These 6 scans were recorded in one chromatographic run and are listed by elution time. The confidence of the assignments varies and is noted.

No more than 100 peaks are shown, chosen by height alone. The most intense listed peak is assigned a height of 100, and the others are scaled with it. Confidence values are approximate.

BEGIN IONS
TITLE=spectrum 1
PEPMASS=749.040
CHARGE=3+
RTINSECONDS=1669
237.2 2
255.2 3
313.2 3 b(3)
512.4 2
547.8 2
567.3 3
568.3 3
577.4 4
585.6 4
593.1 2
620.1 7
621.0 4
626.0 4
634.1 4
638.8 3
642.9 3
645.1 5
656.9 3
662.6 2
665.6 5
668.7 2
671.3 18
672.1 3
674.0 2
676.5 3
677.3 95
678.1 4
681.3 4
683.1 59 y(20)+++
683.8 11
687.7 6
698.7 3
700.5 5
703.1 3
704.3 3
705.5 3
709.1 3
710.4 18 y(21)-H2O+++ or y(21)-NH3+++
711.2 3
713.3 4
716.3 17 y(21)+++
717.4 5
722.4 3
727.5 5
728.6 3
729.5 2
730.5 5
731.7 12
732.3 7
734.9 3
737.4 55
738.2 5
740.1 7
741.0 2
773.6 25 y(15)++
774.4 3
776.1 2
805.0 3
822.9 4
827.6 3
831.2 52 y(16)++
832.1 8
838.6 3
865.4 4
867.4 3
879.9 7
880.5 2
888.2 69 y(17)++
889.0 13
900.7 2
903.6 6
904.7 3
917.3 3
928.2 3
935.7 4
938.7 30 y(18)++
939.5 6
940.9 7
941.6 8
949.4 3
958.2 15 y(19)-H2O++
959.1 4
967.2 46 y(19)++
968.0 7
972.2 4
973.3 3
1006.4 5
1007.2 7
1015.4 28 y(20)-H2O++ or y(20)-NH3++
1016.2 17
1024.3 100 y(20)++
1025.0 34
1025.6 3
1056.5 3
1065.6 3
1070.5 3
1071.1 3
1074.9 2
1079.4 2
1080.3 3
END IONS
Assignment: VVNGTNN[+0.9840]GDSVTLEVEQAGGKR (85%); else anything else (15%)
PTMs: deamidation on N7 | Protein match: Dihydrolipoyl dehydrogenase (Tb11.01.8470, Q381B3) | Precursor neutral mass: 2244.098 Da | Stretches of unproven order: G8-R22

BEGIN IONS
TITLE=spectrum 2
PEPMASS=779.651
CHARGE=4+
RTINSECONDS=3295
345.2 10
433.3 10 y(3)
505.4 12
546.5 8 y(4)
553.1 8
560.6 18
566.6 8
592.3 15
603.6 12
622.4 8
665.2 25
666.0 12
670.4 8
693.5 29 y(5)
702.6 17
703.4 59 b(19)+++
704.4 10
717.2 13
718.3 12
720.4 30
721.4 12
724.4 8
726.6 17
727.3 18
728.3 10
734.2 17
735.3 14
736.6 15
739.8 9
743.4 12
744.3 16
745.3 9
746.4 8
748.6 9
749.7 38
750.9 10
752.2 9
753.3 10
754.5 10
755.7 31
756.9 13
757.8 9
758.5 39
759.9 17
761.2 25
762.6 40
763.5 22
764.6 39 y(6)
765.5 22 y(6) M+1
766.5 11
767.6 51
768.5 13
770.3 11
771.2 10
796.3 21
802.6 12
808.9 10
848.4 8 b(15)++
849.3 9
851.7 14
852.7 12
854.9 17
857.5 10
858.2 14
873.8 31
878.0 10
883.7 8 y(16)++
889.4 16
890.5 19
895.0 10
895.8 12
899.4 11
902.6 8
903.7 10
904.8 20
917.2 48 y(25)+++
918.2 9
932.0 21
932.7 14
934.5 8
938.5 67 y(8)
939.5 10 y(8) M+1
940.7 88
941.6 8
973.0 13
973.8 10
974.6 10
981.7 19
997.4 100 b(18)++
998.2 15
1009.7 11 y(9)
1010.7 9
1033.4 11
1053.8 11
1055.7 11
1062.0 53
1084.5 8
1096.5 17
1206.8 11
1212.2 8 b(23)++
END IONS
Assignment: IRPFVNPN[+0.9840]PEKGETDIGQLASSAFLEER (50%); else IRPFVN[+0.9840]PNPEKGETDIGQLASSAFLEER (20%); else IRPFVNPNPEKGETDIGQLASSAFLEER picked at isotope +1 (15%); else anything else (15%)
Protein match: NAD-specific glutamate dehydrogenase (Tb09.160.4310, Q38EX6) | Precursor neutral mass: 3114.575 Da

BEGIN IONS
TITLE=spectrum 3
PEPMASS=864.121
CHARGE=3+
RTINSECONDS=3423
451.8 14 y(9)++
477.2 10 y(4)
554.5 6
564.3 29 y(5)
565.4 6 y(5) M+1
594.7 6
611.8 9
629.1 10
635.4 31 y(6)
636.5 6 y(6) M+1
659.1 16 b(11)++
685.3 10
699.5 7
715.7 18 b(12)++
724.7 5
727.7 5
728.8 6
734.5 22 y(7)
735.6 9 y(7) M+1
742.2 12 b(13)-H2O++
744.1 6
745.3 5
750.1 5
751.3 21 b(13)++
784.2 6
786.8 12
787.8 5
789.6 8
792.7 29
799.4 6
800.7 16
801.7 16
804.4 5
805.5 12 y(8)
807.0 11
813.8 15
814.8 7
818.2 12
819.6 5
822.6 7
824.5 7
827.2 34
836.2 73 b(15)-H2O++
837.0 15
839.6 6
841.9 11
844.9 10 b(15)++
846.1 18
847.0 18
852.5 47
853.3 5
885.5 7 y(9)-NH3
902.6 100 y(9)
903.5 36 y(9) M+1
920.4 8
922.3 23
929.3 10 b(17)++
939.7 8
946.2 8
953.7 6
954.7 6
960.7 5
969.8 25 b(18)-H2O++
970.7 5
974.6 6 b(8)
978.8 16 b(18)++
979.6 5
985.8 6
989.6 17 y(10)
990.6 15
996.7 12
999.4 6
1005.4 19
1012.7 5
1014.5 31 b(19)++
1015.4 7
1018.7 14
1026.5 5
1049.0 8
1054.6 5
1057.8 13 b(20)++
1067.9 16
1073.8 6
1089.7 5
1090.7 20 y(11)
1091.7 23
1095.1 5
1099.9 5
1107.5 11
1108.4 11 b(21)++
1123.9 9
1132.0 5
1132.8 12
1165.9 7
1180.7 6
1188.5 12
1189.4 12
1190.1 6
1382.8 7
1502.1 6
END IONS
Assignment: TLIFN[+0.9840]DLRVNELATSPAVASTNSR (45%); else TLIFNDLRVN[+0.9840]ELATSPAVASTNSR (30%); else TLIFNDLR[+0.9840]VNELATSPAVASTNSR (15%)
Protein match: ATP-dependent RNA helicase (Tb04.1H19.1490, D6XFK8) | Precursor neutral mass: 2589.341 Da

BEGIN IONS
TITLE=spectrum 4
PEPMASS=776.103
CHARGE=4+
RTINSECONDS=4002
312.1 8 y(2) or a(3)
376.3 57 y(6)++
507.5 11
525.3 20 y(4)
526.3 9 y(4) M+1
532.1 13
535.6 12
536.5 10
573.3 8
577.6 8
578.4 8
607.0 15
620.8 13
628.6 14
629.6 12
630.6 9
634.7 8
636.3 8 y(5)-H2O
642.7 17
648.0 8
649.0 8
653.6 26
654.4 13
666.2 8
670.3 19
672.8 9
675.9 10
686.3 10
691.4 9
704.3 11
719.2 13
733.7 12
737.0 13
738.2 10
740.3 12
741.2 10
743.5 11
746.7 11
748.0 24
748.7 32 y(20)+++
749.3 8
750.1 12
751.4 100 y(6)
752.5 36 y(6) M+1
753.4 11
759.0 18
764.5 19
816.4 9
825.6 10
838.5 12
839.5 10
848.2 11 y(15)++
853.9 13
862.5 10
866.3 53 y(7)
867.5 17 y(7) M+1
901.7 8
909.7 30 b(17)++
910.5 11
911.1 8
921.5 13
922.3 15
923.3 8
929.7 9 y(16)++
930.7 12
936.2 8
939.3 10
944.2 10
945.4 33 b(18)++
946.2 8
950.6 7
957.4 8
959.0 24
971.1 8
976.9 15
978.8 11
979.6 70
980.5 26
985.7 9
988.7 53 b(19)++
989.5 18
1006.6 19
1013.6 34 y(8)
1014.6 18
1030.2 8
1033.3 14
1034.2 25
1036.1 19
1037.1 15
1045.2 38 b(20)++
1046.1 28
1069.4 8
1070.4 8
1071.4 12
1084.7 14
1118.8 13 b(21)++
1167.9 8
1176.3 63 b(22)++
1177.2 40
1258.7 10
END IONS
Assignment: NPQYSLGVSQAVYDAADASLFDPENVHR with a calcium ion in place of two protons (+37.947 Da); the site is not settled (90%)
Protein match: Kinteoplast poly(A) polymerase complex 1 subunit (Tb11.01.7510, Q381K1) | Precursor neutral mass: 3100.383 Da

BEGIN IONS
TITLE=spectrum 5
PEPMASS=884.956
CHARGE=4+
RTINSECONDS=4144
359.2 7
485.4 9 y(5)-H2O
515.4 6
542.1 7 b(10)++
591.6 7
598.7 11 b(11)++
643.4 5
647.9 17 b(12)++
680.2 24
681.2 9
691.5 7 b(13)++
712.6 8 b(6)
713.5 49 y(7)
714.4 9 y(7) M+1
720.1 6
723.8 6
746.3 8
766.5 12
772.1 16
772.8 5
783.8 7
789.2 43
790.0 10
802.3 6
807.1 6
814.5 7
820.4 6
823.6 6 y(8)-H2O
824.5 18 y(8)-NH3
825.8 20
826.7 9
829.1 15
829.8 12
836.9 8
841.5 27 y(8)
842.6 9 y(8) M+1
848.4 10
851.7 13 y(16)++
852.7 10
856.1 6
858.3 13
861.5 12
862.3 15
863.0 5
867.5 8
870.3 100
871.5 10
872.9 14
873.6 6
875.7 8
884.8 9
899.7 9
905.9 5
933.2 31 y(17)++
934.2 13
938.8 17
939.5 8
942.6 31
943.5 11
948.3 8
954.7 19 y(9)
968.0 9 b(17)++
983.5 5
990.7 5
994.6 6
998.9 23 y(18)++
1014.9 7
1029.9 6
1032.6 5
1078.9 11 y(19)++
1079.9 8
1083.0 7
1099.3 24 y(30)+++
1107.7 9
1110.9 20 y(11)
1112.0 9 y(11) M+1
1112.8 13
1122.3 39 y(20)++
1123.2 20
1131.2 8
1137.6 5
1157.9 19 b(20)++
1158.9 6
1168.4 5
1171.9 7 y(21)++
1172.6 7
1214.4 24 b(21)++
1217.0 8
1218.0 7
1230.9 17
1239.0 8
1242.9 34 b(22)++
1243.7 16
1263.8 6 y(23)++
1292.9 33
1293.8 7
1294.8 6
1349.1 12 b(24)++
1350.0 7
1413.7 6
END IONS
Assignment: LEEAIRPTTALVSC[+57.0215]MYVNNEIGVIQPIGEIGK plus a sodium ion in place of a proton (+21.982 Da), site not determined (90%)
Protein match: cysteine desulfurase (Tb11.55.0013, Q386Y7) | Precursor neutral mass: 3535.795 Da

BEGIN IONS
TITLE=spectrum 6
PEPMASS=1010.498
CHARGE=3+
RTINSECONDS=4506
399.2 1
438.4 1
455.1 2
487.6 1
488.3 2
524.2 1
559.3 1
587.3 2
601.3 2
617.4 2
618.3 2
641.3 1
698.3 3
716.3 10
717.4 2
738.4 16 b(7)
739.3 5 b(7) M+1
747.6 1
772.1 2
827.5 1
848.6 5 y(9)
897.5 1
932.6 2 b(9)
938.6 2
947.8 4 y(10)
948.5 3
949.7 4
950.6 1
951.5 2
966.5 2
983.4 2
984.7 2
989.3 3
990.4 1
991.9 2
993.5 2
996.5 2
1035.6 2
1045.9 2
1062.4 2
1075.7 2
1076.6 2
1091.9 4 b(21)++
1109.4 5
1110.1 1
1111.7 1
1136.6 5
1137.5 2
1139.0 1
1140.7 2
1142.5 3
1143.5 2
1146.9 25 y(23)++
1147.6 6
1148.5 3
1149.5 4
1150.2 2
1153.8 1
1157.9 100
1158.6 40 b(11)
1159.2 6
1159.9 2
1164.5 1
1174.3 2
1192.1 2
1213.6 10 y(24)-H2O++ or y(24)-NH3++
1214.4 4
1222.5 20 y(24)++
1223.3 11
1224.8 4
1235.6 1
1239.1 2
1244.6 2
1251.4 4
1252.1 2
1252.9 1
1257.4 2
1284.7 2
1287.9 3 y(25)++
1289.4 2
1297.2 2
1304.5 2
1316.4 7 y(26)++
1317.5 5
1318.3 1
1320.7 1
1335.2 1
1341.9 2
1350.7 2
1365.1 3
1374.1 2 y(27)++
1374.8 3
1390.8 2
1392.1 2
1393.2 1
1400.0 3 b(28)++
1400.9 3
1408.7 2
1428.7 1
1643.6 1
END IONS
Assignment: ALVDGMEPPLLPGVLDAEDQVTNSGGTVGR plus a sodium ion in place of a proton (+21.982 Da), site not determined (40%); else anything else (60%)
Precursor neutral mass: 3028.472 Da

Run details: Origin (species): Trypanosoma brucei brucei TREU927. Affinity-purified small subunit assembly intermediate of the Trypanosoma brucei mitochondrial ribosome was analysed by LC-MS/MS to inventory mitoribosomal proteins and maturation factors. The inventory supported a cryo-EM structure. No comparison groups are designed. Reduction (TCEP), alkylation (iodoacetamide), Lys-C and trypsin digestion, Sep-Pak tC18 cleanup; LC-MS/MS on LTQ Orbitrap Elite, 120,000 resolution MS1, ion trap fragmentation. Sample conditions: strain: TREU927; material: affinity-purified mitoribosomal small subunit assembly intermediate. Enzyme used for proteolysis: trypsin. The experiment used LTQ Orbitrap Elite as its mass spectrometer. The fragment scans are low resolution (about ±0.5 m/z).